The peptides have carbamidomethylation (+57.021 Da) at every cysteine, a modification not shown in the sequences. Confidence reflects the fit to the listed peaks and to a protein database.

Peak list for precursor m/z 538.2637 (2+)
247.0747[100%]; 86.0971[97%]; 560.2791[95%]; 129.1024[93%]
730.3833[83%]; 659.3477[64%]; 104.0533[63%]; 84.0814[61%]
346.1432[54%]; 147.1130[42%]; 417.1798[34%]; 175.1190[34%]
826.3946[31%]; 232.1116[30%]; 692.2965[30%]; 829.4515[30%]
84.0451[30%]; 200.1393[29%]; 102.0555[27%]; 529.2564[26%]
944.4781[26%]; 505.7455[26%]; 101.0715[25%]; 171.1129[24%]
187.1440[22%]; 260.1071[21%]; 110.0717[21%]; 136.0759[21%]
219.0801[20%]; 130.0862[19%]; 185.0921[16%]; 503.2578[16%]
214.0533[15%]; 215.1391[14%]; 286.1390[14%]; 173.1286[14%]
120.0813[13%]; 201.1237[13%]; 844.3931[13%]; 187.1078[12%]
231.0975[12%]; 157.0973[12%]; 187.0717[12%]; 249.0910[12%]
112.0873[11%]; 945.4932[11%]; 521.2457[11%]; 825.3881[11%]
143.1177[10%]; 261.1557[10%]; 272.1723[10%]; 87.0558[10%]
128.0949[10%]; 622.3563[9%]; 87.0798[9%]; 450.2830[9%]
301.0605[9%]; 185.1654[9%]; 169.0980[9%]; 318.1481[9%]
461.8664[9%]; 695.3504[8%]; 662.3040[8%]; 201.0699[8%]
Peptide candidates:
- MDVAVGNQNK (confidence 0.99)
Mods: none
Theoretical neutral mass: 1074.5128 Da
Precursor mass error: +0.0 ppm
Cleavages seen: 8 of 9
From protein: [F-actin]-monooxygenase MICAL3 (MICAL3, Q7RTP6)
Fragment assignments:
imm. Q-NH3: 84.05
imm. K-NH3: 84.08
imm. N: 87.06
imm. Q: 101.07
imm. M: 104.05
y1-H2O: 129.10
y1-NH3: 130.09
int. VA-CO: 143.12
y1: 147.11
int. VG: 157.10
int. VA: 171.11
a2: 219.08
b2: 247.07
y2: 261.16
int. DVA: 286.14
a3: 318.15
b3: 346.14
b4: 417.18
y4: 503.26
precursor-H2O++: 529.26
y5: 560.28
y6: 659.35
y7: 730.38
y8: 829.45
y9: 944.48

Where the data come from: This one is from Homo sapiens. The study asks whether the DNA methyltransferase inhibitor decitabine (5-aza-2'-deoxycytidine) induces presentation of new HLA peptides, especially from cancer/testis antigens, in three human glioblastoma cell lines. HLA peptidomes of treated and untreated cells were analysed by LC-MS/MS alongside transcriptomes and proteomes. Fragmented using HCD.